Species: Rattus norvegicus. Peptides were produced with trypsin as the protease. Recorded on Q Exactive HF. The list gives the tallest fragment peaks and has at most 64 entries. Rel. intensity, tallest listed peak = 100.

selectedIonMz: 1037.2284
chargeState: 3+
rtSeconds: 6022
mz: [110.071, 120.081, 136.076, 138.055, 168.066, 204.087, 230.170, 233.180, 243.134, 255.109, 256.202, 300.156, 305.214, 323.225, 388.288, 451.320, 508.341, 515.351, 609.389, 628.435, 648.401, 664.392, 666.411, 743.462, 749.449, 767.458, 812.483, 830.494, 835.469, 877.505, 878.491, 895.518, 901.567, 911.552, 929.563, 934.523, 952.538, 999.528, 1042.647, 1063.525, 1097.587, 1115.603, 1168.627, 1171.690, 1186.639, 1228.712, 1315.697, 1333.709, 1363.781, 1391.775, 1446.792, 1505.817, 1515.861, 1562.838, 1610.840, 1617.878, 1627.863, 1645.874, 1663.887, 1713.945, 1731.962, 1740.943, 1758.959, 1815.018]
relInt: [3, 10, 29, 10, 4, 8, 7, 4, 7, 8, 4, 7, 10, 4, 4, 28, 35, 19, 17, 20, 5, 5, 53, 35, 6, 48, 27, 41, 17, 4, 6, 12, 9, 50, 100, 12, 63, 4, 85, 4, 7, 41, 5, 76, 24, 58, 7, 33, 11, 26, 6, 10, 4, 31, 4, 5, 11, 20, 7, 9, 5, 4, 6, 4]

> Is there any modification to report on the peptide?
Yes, it is modified: a TMTpro tag on the N-terminus and a TMTpro tag on K24.

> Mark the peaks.
451.32 y1+, 508.34 y2+, 609.39 y3+, 666.41 y4+, 767.46 y5+, 895.52 y6+, 952.54 y7+, 1115.60 y8+, 1186.64 y9+, 1333.71 y10+, 1446.79 y11+, 515.35 b2+, 628.44 b3+, 743.46 b4+, 830.49 b5+, 929.56 b6+, 1042.65 b7+, 1171.69 b8+, 1228.71 b9+, 1391.78 b10+, 1505.82 b11+, 1562.84 b12+, 1663.89 b13+, 648.40 y4-H2O+, 749.45 y5-H2O+, 877.51 y6-H2O+, 878.49 y6-NH3+, 934.52 y7-H2O+, 1097.59 y8-H2O+, 1168.63 y9-H2O+, 1315.70 y10-H2O+, 812.48 b5-H2O+, 911.55 b6-H2O+, 1645.87 b13-H2O+, 1758.96 b14-H2O+, 901.57 a6+, 1363.78 a10+, 243.13 int LE, 300.16 int LEG, 120.08 Imm-F, 136.08 Imm-Y, 305.21 cleaved tag

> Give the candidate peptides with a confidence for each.
(tmtpro)-PIIDSVLEGYNGTIFAYGQTGTGK(tmtpro) (0.98)

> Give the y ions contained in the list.
y1, y2, y3, y4, y5, y6, y7, y8, y9, y10 and y11.

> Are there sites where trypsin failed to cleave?
No missed cleavages.

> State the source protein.
Kinesin-like protein (Kif3a, A0A8I6AP89), residues 83 to 106 (shared; other genes: 1).